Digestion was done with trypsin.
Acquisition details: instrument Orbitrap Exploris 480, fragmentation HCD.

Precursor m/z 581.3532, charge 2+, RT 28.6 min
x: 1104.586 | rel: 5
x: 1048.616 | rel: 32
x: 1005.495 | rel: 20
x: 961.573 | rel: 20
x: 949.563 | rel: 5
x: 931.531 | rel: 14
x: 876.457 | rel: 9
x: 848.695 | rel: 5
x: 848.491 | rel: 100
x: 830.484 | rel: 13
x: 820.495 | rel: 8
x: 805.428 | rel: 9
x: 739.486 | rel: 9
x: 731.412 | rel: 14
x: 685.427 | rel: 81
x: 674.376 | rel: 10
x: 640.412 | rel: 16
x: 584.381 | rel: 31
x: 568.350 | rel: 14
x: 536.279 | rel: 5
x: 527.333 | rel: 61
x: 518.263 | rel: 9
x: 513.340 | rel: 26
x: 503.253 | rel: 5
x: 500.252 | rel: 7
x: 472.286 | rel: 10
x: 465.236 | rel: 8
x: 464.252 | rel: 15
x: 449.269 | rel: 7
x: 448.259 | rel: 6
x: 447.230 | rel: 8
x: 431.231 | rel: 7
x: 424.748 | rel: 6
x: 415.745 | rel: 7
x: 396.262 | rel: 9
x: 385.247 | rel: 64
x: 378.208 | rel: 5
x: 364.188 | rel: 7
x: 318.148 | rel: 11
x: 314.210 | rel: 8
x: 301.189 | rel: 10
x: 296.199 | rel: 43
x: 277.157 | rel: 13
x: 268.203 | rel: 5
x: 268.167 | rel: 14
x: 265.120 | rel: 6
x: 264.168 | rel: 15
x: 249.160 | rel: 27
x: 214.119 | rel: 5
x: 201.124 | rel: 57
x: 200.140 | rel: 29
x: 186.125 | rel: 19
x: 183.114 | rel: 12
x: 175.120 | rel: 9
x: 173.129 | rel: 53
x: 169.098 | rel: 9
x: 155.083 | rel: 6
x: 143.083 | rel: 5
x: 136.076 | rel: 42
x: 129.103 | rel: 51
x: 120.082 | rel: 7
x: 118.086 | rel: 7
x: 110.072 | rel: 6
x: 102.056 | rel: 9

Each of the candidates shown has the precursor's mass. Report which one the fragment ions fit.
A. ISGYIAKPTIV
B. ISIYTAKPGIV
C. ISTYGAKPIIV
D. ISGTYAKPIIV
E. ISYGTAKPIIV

Choose B, ISIYTAKPGIV.

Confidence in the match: 99%
Annotated peaks: 848.491 -> y8 | 685.427 -> y7 | 385.247 -> y4 | 201.124 -> b2 | 173.129 -> a2 | 296.199 -> b3-H2O | 136.076 -> Y immonium | 1048.616 -> y10 | 584.381 -> y6 | 200.140 -> internal-AK | 249.160 -> internal-IY-CO | 513.340 -> y5 | 961.573 -> y9 | 464.252 -> internal-YTAK | 268.167 -> internal-PGI | 931.531 -> b9 | 277.157 -> internal-IY | 830.484 -> y8-H2O | 183.114 -> b2-H2O | 301.189 -> internal-TAK | 472.286 -> y9-H2O 2+ | 396.262 -> internal-KPGI | 465.236 -> internal-SIYT | 314.210 -> b3 | 415.745 -> y8-H2O 2+ | 118.086 -> y1 | 364.188 -> internal-SIY | 424.748 -> y8 2+ | 265.120 -> internal-YT | 155.083 -> internal-PG